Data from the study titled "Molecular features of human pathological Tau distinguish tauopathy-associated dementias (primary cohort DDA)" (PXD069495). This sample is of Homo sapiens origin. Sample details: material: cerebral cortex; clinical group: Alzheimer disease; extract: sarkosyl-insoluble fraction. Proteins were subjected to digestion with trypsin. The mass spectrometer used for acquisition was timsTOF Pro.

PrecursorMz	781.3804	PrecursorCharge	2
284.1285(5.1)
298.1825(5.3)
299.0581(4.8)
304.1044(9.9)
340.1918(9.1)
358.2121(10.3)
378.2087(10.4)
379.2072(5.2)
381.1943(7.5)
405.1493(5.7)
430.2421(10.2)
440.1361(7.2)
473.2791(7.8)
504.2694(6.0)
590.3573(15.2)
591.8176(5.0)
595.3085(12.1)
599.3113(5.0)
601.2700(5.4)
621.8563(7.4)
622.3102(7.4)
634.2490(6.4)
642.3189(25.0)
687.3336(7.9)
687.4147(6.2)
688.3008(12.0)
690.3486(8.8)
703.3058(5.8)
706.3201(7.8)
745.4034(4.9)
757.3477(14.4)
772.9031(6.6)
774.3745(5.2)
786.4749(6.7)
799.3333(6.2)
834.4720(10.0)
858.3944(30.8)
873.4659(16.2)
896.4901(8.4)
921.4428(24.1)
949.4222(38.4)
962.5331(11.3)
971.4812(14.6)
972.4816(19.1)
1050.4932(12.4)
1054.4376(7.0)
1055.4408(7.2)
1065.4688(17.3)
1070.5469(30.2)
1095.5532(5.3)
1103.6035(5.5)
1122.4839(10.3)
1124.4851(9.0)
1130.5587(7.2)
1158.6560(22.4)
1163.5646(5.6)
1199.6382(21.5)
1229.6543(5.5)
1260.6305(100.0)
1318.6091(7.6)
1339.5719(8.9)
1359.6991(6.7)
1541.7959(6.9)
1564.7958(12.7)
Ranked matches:
  DSVPLEFEC(+71.04)INPK: confident, 99%
Modifications: propionamide on C9
Theoretical neutral mass: 1560.7494 Da
Error: -2.0 ppm
Matched intensity: 26%
Backbone bonds with an ion: 8 of 12
Taxon: Homo sapiens
Observed mass: 1560.746 Da
Stretches of unproven order: D1-S2, E8-I10, P12-K13
Fragment ions:
y10	1260.6305
y7	921.4428
y6-NH3	757.3477
y8	1050.4932
y3	358.2121
b11	1318.6091
y10-NH3^2+	622.3102
y11	1359.6991
y9	1163.5646
y6	774.3745
b3-H2O	284.1285